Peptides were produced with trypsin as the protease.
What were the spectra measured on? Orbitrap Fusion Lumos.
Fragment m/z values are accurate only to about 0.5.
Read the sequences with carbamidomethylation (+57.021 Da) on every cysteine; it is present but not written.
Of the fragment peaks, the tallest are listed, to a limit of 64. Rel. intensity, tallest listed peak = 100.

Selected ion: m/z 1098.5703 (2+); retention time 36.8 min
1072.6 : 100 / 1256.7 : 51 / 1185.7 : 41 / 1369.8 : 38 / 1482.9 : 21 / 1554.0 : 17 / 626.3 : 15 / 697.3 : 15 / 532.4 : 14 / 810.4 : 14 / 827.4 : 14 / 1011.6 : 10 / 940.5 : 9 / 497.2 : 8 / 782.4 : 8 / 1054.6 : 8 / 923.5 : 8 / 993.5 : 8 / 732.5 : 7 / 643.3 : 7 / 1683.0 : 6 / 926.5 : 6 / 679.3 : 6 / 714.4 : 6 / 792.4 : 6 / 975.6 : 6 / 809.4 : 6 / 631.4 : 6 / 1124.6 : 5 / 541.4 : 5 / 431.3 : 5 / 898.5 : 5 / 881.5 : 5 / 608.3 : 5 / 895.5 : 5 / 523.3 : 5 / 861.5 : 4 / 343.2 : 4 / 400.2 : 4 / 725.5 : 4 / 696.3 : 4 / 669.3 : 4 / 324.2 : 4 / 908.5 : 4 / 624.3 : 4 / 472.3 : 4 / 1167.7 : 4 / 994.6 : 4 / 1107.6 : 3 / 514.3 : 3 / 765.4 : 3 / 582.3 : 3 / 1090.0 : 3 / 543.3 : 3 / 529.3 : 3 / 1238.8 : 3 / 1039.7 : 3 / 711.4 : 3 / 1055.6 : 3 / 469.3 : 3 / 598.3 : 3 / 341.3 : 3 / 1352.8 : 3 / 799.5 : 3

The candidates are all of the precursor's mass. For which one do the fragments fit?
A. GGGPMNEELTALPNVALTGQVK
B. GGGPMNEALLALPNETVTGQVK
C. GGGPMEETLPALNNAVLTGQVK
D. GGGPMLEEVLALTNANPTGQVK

B fits best. Matched b and y fragment ions: 7 for A, 21 for B, 4 for C and 5 for D.

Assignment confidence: 0.99
Ion assignments: b5 at 400.2 | y4 at 431.3 | b6-NH3 at 497.2 | b6 at 514.3 | y5 at 532.4 | b7-NH3 at 626.3 | y6 at 631.4 | b7 at 643.3 | b8-H2O at 696.3 | b8-NH3 at 697.3 | b8 at 714.4 | y7 at 732.5 | a9 at 799.5 | b9-H2O at 809.4 | b9-NH3 at 810.4 | b9 at 827.4 | y8 at 861.5 | b10-NH3 at 923.5 | b10 at 940.5 | y9 at 975.6 | b11-H2O at 993.5 | b11 at 1011.6 | y10-H2O at 1054.6 | y10 at 1072.6 | b12-NH3 at 1107.6 | b12 at 1124.6 | y11-H2O at 1167.7 | y11 at 1185.7 | y12-H2O at 1238.8 | y12 at 1256.7 | y13-NH3 at 1352.8 | y13 at 1369.8 | y14 at 1482.9 | y15 at 1554.0 | y16 at 1683.0